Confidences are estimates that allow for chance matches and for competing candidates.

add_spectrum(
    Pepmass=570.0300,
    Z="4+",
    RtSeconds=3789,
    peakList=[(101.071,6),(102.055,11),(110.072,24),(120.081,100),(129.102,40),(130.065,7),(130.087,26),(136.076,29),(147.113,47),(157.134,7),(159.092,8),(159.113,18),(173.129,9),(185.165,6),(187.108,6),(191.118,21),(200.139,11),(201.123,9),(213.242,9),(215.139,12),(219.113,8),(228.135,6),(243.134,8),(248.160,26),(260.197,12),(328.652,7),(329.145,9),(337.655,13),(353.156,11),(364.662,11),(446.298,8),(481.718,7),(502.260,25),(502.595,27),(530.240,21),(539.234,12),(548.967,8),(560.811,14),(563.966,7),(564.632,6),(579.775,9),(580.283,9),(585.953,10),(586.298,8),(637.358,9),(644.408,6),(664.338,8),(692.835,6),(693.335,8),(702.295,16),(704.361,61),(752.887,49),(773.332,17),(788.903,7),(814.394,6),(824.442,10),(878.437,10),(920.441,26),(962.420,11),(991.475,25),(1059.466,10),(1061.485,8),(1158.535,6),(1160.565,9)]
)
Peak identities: 147.113 [y1 +K]; 248.160 [y2 +T]; 446.298 [y4 +VV]; 704.361 [y12++]; 752.887 [y13++ +P]; 502.260 [y13+++]; 353.156 [b3 +NTH]; 539.234 [b4 +W]; 702.295 [b5 +Y]; 773.332 [b6 +A]; 129.102 [y1-H2O]; 130.087 [y1-NH3]; 215.139 [y4-NH3++]; 173.129 [int VT-CO]; 201.123 [int VT]; 102.055 [E immonium]; 110.072 [H immonium]; 120.081 [F immonium]; 136.076 [Y immonium]; 159.092 [W immonium]; 502.595 [y13+++ isotope]
Best candidate: NTHWYAPPERTESFDVVTK
Match probability: 90%
Alternatives: none found
Modifications: none
Monoisotopic mass: 2276.0862 Da
Error: +2.1 ppm
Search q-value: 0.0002
Protein's organism: Mus musculus
Neutral mass: 2276.091 Da

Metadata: Sample organism: Mus musculus. Recorded for this sample: strain: C57BL/10J; extract: SDS lysate, MED FASP LysC and trypsin digest. For digestion, trypsin was used. Fragmentation by HCD; spectra measured on Q Exactive HF.